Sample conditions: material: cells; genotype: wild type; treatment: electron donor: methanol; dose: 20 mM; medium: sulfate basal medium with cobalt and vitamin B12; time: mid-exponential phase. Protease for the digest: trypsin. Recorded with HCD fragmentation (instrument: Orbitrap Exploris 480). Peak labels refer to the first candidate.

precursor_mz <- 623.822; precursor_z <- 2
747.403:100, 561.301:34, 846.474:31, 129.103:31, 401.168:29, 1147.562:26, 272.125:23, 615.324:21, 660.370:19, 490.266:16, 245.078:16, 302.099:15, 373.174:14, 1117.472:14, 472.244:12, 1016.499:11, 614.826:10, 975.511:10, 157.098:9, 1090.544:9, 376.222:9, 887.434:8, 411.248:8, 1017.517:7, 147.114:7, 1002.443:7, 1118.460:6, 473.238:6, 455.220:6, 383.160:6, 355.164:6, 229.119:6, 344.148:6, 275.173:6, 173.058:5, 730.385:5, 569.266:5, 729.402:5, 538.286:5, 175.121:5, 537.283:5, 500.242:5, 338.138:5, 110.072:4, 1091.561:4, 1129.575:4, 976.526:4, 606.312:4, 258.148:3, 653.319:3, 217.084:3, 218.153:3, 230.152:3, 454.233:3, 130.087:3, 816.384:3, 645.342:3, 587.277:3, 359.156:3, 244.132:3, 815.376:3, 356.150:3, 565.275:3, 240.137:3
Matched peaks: 129.103 = a2; 130.087 = y1-NH3; 147.114 = y1; 157.098 = b2; 173.058 = internal GD; 217.084 = internal DE-CO; 229.119 = internal EV; 244.132 = a3; 245.078 = internal DE; 258.148 = y2-NH3; 272.125 = b3; 275.173 = y2; 302.099 = internal GDE; 344.148 = internal DEV; 373.174 = a4; 376.222 = y3; 383.160 = b4-H2O; 401.168 = b4; 472.244 = a5; 473.238 = y4-NH3; 490.266 = y4; 500.242 = b5; 561.301 = y5; 565.275 = y11-H2O^2; 569.266 = b6-H2O; 587.277 = b6; 660.370 = y6; 729.402 = y7-H2O; 730.385 = y7-NH3; 747.403 = y7; 846.474 = y8; 975.511 = y9; 1090.544 = y10; 1147.562 = y11
Suggested sequence: VGDEVSVANTQK
Estimated confidence: secure, 99%
Next best: -
Modified residues: none
Formula: C51H87N15O21